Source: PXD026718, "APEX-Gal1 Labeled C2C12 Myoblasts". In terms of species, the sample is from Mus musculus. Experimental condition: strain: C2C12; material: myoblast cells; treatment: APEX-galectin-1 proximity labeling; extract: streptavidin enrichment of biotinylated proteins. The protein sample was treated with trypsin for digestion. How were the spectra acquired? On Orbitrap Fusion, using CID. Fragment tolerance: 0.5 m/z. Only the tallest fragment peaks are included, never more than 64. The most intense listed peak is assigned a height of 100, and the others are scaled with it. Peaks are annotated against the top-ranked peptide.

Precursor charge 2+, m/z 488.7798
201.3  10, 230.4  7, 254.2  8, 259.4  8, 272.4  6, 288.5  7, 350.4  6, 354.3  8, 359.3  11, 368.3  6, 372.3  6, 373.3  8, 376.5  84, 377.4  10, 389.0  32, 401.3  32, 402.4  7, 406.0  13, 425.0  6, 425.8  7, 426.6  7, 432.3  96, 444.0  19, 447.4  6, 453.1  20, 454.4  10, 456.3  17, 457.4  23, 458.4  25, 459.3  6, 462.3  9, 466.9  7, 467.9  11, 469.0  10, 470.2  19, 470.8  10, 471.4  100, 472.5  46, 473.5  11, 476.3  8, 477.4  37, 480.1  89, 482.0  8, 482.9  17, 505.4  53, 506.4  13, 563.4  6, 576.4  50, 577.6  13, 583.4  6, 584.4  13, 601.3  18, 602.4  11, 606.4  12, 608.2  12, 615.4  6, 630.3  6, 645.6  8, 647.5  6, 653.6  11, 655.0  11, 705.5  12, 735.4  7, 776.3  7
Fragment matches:
  376.5 y1
  505.4 y2
  576.4 y3
  705.5 y4
  389.0 y5++
  432.3 y6++
  201.3 b2
  272.4 b3
  401.3 b4
  601.3 b6
  359.3 y1-NH3
  254.2 b3-H2O
  583.4 b6-H2O
  373.3 a4
  480.1 precursor-H2O++
  377.4 y1 isotope
  402.4 b4 isotope
  506.4 y2 isotope
  577.6 y3 isotope
Matches: {"LSAEAEK[TMT6plex]": 0.99}
Formula: C39[13C]4H74N9[15N]O15
Share of listed intensity explained: 48%
Taxon: Mus musculus
Precursor neutral mass: 975.545 Da
Order taken from the database: none